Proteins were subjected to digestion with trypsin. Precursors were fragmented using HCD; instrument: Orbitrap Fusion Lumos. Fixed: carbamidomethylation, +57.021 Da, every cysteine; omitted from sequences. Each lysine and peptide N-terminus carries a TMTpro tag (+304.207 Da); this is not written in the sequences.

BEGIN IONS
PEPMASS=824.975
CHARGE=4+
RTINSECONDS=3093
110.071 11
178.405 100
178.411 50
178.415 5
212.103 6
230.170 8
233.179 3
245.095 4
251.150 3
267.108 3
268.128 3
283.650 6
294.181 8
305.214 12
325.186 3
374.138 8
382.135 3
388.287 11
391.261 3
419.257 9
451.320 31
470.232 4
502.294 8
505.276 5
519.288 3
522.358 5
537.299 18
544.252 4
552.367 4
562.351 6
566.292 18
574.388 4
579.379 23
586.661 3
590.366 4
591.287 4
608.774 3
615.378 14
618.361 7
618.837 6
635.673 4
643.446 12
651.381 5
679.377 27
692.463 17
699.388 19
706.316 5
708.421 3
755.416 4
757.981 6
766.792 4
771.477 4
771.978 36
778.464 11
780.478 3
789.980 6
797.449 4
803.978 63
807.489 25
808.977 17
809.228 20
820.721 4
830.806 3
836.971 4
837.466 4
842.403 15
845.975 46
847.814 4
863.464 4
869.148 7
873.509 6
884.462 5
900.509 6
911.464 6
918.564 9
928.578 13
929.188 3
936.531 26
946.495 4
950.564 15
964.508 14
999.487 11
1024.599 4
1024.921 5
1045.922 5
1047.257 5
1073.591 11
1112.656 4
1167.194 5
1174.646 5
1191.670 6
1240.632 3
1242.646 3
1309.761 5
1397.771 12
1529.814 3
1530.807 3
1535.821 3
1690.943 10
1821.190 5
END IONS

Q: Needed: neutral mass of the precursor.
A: Taking the proton mass 1.00728 off the m/z and then multiplying by 4 gives 3295.871 Da.

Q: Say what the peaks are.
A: y1 (451.320); y2 (579.379); y3 (692.463); y4 (807.489); y5 (936.531); y6 (1073.591); y6++ (537.299); y9 (1397.771); y9++ (699.388); y11++ (797.449); y12 (1690.943); y12++ (845.975); y13+++ (708.421); y15++ (1167.194); y15+++ (778.464); y18++ (1309.761); y18+++ (873.509); b1 (419.257); b2 (566.292); b3 (679.377); b5 (863.464); b6 (964.508); b8 (1174.646); b9++ (803.978); b12++ (950.564); b15++ (1112.656); b17+++ (830.806); b18+++ (869.148); y2-NH3 (562.351); y12-H2O++ (836.971); y12-NH3++ (837.466); b2-CH4SO (502.294); b3-CH4SO (615.378); b6-CH4SO (900.509); b6-H2O (946.495); a1 (391.261); a3 (651.381); prec-CH4SO++++ (808.977); prec-NH3++++ (820.721); internal PN (212.103); internal LH (251.150); internal HE (267.108); internal PPV (294.181); internal PNL (325.186); internal HED (382.135); internal PPVPN (505.276); internal PNLHE (591.287); internal PPVPNL (618.361); internal PLK (643.446); internal PNLHED (706.316); internal PSTPLK (928.578); imm. H (110.071); tag ion (305.214); prec-CH4SO++++ isotope (809.228)

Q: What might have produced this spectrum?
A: NM[+15.9949]LPSTPLKPPVPNLHEDIQK
Reliability: 0.99

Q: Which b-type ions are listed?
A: b1, b2, b3, b5, b6, b8, b9, b12, b15, b17 and b18.

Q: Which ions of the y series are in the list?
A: y1, y2, y3, y4, y5, y6, y9, y11, y12, y13, y15 and y18.

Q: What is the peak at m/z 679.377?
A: Assignment for m/z 679.377: b3, i.e. the first 3 residues (NML), charge 1+.

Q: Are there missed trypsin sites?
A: Zero.